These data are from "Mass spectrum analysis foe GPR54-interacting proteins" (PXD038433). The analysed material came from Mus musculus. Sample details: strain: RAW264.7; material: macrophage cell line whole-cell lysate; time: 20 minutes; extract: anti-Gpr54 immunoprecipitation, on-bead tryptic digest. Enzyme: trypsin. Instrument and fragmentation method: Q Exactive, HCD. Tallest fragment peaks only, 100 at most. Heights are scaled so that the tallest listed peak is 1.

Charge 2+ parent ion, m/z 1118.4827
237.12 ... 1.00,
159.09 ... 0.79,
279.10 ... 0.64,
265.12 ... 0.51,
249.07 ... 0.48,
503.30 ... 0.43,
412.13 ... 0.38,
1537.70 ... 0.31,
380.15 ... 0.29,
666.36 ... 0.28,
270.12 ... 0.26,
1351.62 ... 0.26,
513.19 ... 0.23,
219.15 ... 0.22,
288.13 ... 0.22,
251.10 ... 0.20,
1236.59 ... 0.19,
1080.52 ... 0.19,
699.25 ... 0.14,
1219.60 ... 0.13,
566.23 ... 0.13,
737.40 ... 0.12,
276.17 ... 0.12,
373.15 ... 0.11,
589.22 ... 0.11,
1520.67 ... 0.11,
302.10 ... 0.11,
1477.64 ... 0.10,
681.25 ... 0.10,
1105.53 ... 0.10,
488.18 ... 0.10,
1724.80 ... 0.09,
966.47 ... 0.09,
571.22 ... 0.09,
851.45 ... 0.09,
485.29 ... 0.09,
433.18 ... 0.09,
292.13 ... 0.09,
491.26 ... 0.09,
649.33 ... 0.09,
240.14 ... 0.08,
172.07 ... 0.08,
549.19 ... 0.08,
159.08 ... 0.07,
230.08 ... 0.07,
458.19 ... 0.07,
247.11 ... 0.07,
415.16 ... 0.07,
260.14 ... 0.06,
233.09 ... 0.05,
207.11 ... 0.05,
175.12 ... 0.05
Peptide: VFKQYANDNGVDGEWTYDD
Confidence: 99%
Mods: none
Theoretical neutral mass: 2234.9393 Da
Bonds covered: 12 of 18
From protein: Immunoglobulin G-binding protein G (spg, P06654)
Protein positions: 255-273
Taxon: Streptococcus sp.
Precursor neutral mass: 2234.951 Da
Specificity: one end was not made by the enzyme
Order not fixed by the main ion series: V1-Q4, G10-V11, G13-E14
Peak labels: 159.09 [immonium W] | 172.07 [NG internal] | 219.15 [a2] | 230.08 [ND internal] | 237.12 [TY-28 internal] | 247.11 [TY-18 internal] | 249.07 [y2] | 251.10 [YD-28 internal] | 260.14 [WT-28 internal] | 265.12 [TY internal] | 270.12 [WT-18 internal] | 276.17 [FK internal] | 279.10 [YD internal] | 288.13 [WT internal] | 292.13 [QY internal] | 302.10 [DGE internal] | 373.15 [GEW internal] | 380.15 [TYD internal] | 412.13 [y3] | 485.29 [b4-18] | 488.18 [DGEW internal] | 491.26 [KQYA internal] | 503.30 [b4] | 513.19 [y4] | 566.23 [WTYD internal] | 649.33 [b5-17] | 666.36 [b5] | 681.25 [y5-18] | 699.25 [y5] | 737.40 [b6] | 851.45 [b7] | 966.47 [b8] | 1080.52 [b9] | 1219.60 [b11-17] | 1236.59 [b11] | 1351.62 [b12] | 1520.67 [b14-17] | 1537.70 [b14]